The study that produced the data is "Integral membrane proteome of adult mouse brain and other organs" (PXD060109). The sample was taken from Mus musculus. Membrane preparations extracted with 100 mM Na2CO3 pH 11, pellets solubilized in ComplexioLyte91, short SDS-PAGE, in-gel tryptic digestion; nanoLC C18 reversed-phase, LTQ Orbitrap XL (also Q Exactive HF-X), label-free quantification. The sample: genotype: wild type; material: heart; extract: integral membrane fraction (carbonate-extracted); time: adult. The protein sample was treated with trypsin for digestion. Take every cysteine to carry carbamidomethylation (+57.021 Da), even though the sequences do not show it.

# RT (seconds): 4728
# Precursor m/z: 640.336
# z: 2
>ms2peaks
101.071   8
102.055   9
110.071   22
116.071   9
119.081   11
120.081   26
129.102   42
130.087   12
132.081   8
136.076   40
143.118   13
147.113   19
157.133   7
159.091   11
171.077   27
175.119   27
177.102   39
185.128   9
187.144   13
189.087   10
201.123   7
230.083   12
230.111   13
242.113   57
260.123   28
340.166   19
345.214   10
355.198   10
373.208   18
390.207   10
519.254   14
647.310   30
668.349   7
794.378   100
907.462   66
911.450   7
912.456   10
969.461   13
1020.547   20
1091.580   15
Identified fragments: 175.119 y1 +R, 390.207 y3 +NT, 519.254 y4 +E, 647.310 y5 +Q, 794.378 y6 +F, 907.462 y7 +L, 1020.547 y8 +L, 1091.580 y9 +A, 189.087 b2 +ST, 260.123 b3 +A, 373.208 b4 +L, 171.077 b2-H2O, 242.113 b3-H2O, 355.198 b4-H2O, 345.214 a4, 157.133 int. AL-CO, 185.128 int. AL, 101.071 imm. Q, 102.055 imm. E, 120.081 imm. F
Best hit: STALLFQENTR
Confidence in the match: 99%
Chemical formula: C55H90N16O19
Bonds covered: 8 of 10
Protein: 4-hydroxybenzoate polyprenyltransferase, mitochondrial (Coq2, Q66JT7)
Protein positions: 266-276
Protein's organism: Mus musculus
Measured neutral mass: 1278.657 Da
Order not shown by the fragments: S1-T2, N9-T10